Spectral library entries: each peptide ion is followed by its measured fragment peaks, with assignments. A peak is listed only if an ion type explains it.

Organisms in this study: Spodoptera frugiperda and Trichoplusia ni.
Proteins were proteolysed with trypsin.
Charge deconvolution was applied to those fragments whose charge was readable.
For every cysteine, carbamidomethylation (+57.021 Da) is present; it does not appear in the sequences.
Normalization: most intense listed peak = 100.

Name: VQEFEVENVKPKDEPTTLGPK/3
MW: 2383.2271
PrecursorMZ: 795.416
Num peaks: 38
120.080 7 immonium F
129.102 8 y1-H2O
211.108 13 b2-NH3
226.155 3 y2-H2O
228.135 26 b2
244.092 2 int(EN)
244.165 6 y2
258.107 8 int(QE)
277.118 7 int(EF)
301.188 11 y3
340.151 2 b3-NH3
343.162 7 int(VEN)
357.175 10 b3
388.150 5 int(EFE-H2O)
406.160 2 int(EFE)
414.272 2 y4
442.232 2 int(VENV)
505.230 2 int(EFEV)
515.323 2 y5
655.873 2 y12++
713.416 10 y7
842.467 13 y8
932.497 2 y17-NH3++
939.475 3 y9-H2O
957.470 2 y9
1070.041 4 y19-H2O++
1070.557 7 y19-NH3++
1085.579 2 y10
1182.640 100 y11
1310.738 10 y12
1409.780 2 y13
1523.843 7 y14
1652.886 16 y15
1751.953 17 y16
1881.002 28 y17
2028.073 52 y18
2157.110 73 y19
2268.139 23 y20-NH3
Conf.: 0.99